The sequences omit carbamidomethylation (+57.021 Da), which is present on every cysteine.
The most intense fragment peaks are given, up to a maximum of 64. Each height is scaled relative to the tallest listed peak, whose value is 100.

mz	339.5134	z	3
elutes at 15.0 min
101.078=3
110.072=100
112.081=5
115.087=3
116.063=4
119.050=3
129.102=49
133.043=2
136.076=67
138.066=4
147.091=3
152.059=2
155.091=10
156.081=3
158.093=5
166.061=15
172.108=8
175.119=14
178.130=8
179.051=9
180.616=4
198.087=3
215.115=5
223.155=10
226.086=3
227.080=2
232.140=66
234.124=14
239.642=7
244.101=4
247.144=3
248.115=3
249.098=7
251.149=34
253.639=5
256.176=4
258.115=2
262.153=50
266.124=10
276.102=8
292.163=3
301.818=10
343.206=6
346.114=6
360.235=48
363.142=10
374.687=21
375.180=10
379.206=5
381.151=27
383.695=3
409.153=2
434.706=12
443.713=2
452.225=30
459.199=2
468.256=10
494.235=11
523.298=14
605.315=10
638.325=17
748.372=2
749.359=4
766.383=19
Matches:
1. LHQDYKGR | 99%
PTMs: none | Formula: C44H69N15O13 | Matched intensity: 72% | Bonds covered: 7 of 7 | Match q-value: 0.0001 | Order not fixed by the main ion series: none
Assigned peaks:
110.072,H immonium
136.076,Y immonium
232.140,y2
262.153,y4^2
360.235,y3
251.149,b2
452.225,y7^2
381.151,internal HQD
374.687,y6-H2O^2
766.383,y6
638.325,y5
523.298,y4
175.119,y1
494.235,b4
266.124,internal HQ
223.155,a2
301.818,y7^3
375.180,y6-NH3^2
172.108,y3-NH3^2
343.206,y3-NH3
253.639,y4-NH3^2
215.115,y2-NH3
158.093,y1-NH3
379.206,b3
749.359,y6-NH3
292.163,internal YK
383.695,y6^2
443.713,y7-NH3^2
748.372,y6-H2O

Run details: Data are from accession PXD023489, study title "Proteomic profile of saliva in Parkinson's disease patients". Sample from Homo sapiens. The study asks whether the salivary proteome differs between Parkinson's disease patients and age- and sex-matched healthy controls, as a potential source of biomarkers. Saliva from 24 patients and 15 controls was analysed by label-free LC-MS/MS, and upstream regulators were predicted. Sample details: material: saliva. The peptides result from digestion with trypsin. Note that the instrument was Q Exactive.